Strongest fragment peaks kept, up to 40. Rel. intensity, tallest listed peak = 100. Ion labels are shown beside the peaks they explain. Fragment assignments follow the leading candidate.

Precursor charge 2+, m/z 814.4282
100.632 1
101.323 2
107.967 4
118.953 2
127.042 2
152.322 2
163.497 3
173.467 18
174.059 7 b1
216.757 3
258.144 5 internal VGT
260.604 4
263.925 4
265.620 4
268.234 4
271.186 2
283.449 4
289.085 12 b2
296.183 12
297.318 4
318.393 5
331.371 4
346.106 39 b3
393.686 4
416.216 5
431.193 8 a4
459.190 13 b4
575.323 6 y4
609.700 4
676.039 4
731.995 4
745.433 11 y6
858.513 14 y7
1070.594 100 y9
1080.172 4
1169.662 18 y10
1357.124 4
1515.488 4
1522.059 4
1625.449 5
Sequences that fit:
  (ac)-MDGIVPDIAVGTK(gg)R (very high)
PTMs: acetylation on the N-terminus and a diglycine remnant of ubiquitin on K13
Chemical formula: C69H118N20O23S
Mass error: +1.2 ppm
Backbone bonds with an ion: 8 of 13
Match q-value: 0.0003
Source protein: Polypyrimidine tract-binding protein 1 (Ptbp1, P17225)
Taxon: Mus musculus
Observed mass: 1626.842 Da

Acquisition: In terms of species, the sample is from Mus musculus. Sample details: material: liver tissue; health: hepatocellular carcinoma. Digestion: trypsin. These are HCD spectra acquired on Orbitrap Fusion.